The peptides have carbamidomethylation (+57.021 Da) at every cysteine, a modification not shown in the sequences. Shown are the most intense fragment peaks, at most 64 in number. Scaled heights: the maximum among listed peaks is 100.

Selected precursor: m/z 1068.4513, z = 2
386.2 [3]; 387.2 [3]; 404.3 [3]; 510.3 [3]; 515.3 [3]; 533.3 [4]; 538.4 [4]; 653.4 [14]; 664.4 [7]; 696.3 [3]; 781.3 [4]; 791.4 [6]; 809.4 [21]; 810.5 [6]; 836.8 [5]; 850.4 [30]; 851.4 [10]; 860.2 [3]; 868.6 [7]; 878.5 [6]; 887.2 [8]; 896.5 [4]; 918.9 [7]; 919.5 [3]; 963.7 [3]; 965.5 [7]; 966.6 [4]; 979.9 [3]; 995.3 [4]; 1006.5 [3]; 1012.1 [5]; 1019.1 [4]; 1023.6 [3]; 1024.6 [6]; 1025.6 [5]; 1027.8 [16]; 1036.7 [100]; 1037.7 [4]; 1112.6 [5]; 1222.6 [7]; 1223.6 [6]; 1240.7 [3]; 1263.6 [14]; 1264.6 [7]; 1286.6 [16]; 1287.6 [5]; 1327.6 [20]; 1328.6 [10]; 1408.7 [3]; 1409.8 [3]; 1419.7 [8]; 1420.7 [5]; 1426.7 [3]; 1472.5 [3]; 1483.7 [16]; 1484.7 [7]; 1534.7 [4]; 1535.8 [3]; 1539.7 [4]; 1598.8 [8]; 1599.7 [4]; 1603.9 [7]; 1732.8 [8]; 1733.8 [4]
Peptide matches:
  IGETHDGVSQM[Oxidation]DWMEQEK, probability 0.99
Modifications: oxidation on M11
Theoretical neutral mass: 2134.8936 Da
Bond coverage: 12 of 17
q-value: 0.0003
Organism: Mesomycoplasma hyopneumoniae
Neutral mass: 2134.888 Da
Annotation: 404.3 is y(3), 510.3 is a(5), 515.3 is y(4)-H2O, 533.3 is y(4), 538.4 is b(5), 653.4 is b(6), 664.4 is y(5), 809.4 is b(8), 810.5 is b(8) 13C, 850.4 is y(6), 851.4 is y(6) 13C, 878.5 is b(9)-H2O, 896.5 is b(9), 965.5 is y(7), 966.6 is y(7) 13C, 1006.5 is b(10)-H2O, 1012.1 is y(17)^2+, 1024.6 is b(10), 1025.6 is b(10) 13C, 1112.6 is y(8), 1222.6 is y(9)-H2O, 1240.7 is y(9), 1286.6 is b(12), 1287.6 is b(12) 13C, 1327.6 is y(10), 1328.6 is y(10) 13C, 1408.7 is y(11)-H2O, 1426.7 is y(11), 1483.7 is y(12), 1484.7 is y(12) 13C, 1598.8 is y(13), 1599.7 is y(13) 13C, 1732.8 is b(15), 1733.8 is b(15) 13C

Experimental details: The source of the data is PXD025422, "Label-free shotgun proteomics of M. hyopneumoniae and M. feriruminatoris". Organisms in this study: Mesomycoplasma hyopneumoniae 232 and Mycoplasma feriruminatoris. Sample details: strain: 232; material: cells; medium: Hayflick medium without glucose with 0.5% sodium pyruvate; time: 48 h growth. Protease: trypsin. The peptide ions were fragmented by CID; the mass spectrometer was LTQ Orbitrap Velos. Fragment masses are of low resolution, good to about 0.5 m/z.